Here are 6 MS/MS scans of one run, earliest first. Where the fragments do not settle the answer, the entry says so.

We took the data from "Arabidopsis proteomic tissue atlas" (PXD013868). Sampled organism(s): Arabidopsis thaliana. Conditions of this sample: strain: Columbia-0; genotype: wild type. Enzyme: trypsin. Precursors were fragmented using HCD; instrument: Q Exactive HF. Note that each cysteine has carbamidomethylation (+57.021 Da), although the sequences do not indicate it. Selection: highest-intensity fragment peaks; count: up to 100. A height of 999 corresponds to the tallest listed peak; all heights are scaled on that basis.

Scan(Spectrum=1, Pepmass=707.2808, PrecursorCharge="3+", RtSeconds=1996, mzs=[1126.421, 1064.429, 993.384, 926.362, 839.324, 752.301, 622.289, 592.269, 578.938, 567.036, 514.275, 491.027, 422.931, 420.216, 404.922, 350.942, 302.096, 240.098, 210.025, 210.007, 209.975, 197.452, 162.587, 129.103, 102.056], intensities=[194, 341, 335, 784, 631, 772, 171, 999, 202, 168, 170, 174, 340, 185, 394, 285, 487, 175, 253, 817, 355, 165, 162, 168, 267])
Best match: DDFRDDTQAESSCGDSSAR picked at isotope +1 0.90
Cleavages seen: 7 of 18
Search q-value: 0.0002
Annotation:
y6	592.27
y9	926.36
y7	752.30
y8	839.32
b9	1064.43
b8	993.38
Imm-E	102.06
y11	1126.42
y4	420.22

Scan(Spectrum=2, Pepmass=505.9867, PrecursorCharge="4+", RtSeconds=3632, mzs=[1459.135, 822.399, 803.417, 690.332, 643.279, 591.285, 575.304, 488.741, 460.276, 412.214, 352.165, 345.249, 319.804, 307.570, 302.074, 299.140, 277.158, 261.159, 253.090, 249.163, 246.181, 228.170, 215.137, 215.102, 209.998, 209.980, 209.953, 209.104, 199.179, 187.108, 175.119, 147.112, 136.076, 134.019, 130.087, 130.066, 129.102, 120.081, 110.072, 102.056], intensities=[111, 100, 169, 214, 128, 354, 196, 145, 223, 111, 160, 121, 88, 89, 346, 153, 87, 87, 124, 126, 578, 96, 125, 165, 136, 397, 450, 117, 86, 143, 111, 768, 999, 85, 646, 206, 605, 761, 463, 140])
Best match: VDHLKDNPFDM[Oxidation]DDDVVK picked at isotope +3 0.99
Cleavages seen: 10 of 16
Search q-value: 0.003
Annotation:
y1	147.11
Imm-F	120.08
y1-NH3	130.09
y1-H2O	129.10
y2	246.18
Imm-H	110.07
b10++	591.29
y4	460.28
y6	690.33
y5	575.30
b2	215.10
b3	352.17
a2	187.11
y3	345.25
b7	822.40
y2-H2O	228.17

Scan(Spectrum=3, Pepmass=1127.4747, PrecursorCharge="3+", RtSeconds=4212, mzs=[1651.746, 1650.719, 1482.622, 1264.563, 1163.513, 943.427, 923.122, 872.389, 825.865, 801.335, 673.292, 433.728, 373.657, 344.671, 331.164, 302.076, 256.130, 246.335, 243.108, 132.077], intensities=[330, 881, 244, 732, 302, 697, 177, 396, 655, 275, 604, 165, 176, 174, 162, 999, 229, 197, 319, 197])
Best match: NQNSSSNSHYTSMYQPASMTGYAAQGYYDR picked at isotope +1 0.85; alternatively other 0.15
Cleavages seen: 8 of 29
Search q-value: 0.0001
Annotation:
y15	1650.72
y11	1264.56
y8	943.43
y15++	825.87
y5	673.29
y7	872.39
b2	243.11
y10	1163.51
y13	1482.62
int PAS	256.13

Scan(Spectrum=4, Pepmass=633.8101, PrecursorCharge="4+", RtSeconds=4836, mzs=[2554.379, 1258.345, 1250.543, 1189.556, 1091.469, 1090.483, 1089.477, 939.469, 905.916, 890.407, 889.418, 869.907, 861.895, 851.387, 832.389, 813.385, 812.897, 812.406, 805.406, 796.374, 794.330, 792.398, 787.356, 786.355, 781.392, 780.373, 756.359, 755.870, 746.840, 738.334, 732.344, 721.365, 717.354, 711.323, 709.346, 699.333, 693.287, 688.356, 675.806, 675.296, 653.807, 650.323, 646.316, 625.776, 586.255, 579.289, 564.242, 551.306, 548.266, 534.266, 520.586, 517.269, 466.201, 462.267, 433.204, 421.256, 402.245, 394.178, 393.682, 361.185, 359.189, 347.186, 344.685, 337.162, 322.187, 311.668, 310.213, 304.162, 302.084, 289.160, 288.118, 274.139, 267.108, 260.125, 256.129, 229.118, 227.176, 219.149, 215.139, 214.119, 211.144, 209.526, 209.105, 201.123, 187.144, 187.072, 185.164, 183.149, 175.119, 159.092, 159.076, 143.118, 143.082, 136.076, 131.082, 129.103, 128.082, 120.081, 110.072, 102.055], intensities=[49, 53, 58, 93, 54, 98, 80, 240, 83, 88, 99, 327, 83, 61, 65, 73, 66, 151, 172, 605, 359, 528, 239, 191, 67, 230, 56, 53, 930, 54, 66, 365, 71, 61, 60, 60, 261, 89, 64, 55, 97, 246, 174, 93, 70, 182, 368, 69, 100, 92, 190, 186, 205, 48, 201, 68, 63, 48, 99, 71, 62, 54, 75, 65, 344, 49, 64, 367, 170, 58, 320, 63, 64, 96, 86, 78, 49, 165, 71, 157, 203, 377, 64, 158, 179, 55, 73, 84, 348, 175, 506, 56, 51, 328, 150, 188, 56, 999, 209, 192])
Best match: AQHEIAAAFVADRNELTEMEER picked at isotope +2 0.99
Cleavages seen: 17 of 21
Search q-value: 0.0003
Annotation:
Imm-F	120.08
y12++	746.84
y13++	796.37
b8	792.40
int AD-CO	159.08
y4	564.24
y2	304.16
b7	721.37
y6	794.33
y1	175.12
y14++	869.91
y5	693.29
b6	650.32
b9	939.47
Imm-H	110.07
b4	466.20
y3	433.20
Imm-E	102.06
b5	579.29
int LT-CO	187.14
int AAA	214.12
b15++	812.41
y7-H2O	889.42
y10++	653.81
b7++	361.19
int LT	215.14
b3	337.16
int HE	267.11
y11++	711.32
int AD	187.07
int AA	143.08

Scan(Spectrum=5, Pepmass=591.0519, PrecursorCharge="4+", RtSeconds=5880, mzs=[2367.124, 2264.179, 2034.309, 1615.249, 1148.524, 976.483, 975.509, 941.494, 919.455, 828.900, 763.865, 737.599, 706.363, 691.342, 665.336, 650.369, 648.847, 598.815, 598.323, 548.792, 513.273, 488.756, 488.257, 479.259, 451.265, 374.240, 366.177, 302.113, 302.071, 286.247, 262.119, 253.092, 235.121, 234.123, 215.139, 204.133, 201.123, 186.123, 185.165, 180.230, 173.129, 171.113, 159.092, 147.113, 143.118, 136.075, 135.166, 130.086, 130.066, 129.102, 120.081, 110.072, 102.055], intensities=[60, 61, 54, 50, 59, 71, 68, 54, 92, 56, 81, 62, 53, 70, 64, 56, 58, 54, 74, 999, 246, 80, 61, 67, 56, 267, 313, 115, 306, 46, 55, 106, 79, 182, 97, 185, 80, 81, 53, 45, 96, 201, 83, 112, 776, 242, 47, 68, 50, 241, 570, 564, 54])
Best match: GLLDHLWDDTVAGPRPEN[Deamidated]GLGK 0.85; alternatively other 0.15
Cleavages seen: 9 of 21
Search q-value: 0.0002
Annotation:
y11++	548.79
a2	143.12
Imm-H	110.07
int LDH	366.18
y4	374.24
y10++	513.27
y1-H2O	129.10
b2	171.11
y2	204.13
int WD	302.11
y1	147.11
int DH	253.09
int TV-CO	173.13
Imm-W	159.09
y2-H2O	186.12
int TV	201.12
y12++	598.32
y1-NH3	130.09
int LLDH	479.26
b10-H2O	1148.52
y13++	648.85
Imm-E	102.06
y14++	706.36

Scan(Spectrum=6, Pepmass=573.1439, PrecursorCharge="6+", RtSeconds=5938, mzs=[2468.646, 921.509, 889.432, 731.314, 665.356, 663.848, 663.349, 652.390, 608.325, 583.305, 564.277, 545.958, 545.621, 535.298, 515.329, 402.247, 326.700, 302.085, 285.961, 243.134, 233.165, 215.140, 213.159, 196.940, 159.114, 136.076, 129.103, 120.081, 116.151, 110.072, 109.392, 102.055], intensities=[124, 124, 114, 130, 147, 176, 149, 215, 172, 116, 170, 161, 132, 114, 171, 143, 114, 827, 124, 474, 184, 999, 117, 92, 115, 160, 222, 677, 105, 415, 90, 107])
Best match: LEPSEHLVIKPHPFHDLVQFTSLDHLLNR picked at isotope +2 0.60; alternatively other 0.40
Annotation:
a2	215.14
Imm-F	120.08
b2	243.13
Imm-H	110.07
y5	652.39
y11-NH3++	663.85
y10++	608.33
y4	515.33
int PSEHL	564.28
y11-H2O++	663.35
y3	402.25
int LV	213.16
y5++	326.70
Imm-E	102.06